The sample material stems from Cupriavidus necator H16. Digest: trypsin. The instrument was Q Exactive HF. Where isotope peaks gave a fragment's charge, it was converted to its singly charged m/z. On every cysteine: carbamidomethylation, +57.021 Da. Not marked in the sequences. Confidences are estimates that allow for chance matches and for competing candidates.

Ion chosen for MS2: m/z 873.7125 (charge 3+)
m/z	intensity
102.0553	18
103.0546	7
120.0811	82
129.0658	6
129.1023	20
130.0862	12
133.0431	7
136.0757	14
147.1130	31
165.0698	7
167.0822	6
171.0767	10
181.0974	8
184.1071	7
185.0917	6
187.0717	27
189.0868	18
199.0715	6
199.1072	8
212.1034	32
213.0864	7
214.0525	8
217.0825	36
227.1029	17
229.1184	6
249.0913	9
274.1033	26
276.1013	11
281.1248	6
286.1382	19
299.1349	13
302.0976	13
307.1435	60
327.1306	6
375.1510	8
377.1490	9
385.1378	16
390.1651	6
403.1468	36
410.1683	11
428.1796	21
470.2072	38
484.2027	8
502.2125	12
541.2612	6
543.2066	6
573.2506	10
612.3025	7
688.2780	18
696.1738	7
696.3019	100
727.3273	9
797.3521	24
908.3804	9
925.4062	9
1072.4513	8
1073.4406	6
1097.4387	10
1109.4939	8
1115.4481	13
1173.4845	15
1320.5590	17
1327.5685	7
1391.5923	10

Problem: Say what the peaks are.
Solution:
147.1130 → y(1) +K
307.1435 → y(2) +C
470.2072 → y(3) +Y
696.3019 → y(5) +PE
797.3521 → y(6) +T
925.4062 → y(7) +Q
1072.4513 → y(8) +M(+15.99)
1173.4845 → y(9) +T
1320.5590 → y(10) +F
1391.5923 → y(11) +A
217.0825 → b(2) +TD
274.1033 → b(3) +G
403.1468 → b(4) +E
502.2125 → b(5) +V
573.2506 → b(6) +A
688.2780 → b(7) +D
1115.4481 → b(11)
129.1023 → y(1)-H2O
130.0862 → y(1)-NH3
908.3804 → y(7)-NH3
1109.4939 → y(9)-CH4SO
199.0715 → b(2)-H2O
385.1378 → b(4)-H2O
484.2027 → b(5)-H2O
1097.4387 → b(11)-H2O
189.0868 → a(2)
375.1510 → a(4)
181.0974 → TP-H2O internal
184.1071 → PN-CO internal
185.0917 → DP-CO internal
187.0717 → GE internal
199.1072 → TP internal
212.1034 → PN internal
213.0864 → DP internal
227.1029 → PE internal
229.1184 → EV internal
249.0913 → TM(+15.99) internal
276.1013 → M(+15.99)Q internal
281.1248 → PNS-H2O internal
286.1382 → GEV internal
299.1349 → PNS internal
302.0976 → DGE internal
327.1306 → DPN internal
377.1490 → TM(+15.99)Q internal
390.1651 → PEY internal
428.1796 → PNSE internal
541.2612 → PNSEI internal
612.3025 → PNSEIA internal
102.0553 → imm E
120.0811 → imm F
133.0431 → imm C(cam)
136.0757 → imm Y

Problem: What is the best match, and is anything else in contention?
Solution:
  TDGEVADPNSEIAFTM(+15.99)QTPEYCK: 0.99